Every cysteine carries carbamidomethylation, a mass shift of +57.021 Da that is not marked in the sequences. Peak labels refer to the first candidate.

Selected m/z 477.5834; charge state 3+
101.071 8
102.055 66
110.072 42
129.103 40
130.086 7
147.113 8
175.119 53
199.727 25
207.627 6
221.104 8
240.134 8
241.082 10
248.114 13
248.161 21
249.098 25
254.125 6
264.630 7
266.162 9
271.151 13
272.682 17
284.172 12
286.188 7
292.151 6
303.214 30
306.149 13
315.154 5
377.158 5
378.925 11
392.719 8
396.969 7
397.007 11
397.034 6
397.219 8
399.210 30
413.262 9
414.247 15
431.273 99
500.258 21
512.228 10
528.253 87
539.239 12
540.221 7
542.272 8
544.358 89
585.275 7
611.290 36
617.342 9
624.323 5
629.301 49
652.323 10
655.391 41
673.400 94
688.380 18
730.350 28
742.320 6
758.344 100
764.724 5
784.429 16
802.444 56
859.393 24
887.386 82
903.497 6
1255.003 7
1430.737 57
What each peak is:
  758.344 b(6)
  431.273 y(3)
  673.400 y(5)
  544.358 y(4)
  528.253 b(4)
  887.386 b(7)
  102.055 Imm-E
  1430.737 parent
  802.444 y(6)
  175.119 y(1)
  629.301 b(5)
  655.391 y(5)-H2O
  611.290 b(5)-H2O
  399.210 b(3)
  303.214 y(2)
  730.350 a(6)
  859.393 a(7)
  500.258 a(4)
  272.682 y(4) 2+
  784.429 y(6)-H2O
  414.247 y(3)-NH3
  271.151 b(2)
  306.149 b(5)-H2O 2+
  413.262 y(3)-H2O
  392.719 y(6)-H2O 2+
  101.071 Imm-Q
  264.630 b(4) 2+
  286.188 y(2)-NH3
  903.497 y(7)
  254.125 b(2)-NH3
  207.627 y(3)-NH3 2+
  315.154 b(5) 2+
Interpretation: NRQETEEIQKR (very high, 99%)
Formula: C57H99N21O22
Mass error: +0.7 ppm
Share of listed intensity explained: 75%
Cleavages seen: 9 of 10
Observed mass: 1429.728 Da

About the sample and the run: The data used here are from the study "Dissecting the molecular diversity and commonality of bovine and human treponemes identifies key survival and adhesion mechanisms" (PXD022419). Sample details: organism: Treponema phagedenis; material: cell pellet. Cleaved with trypsin. Source instrument: Q Exactive.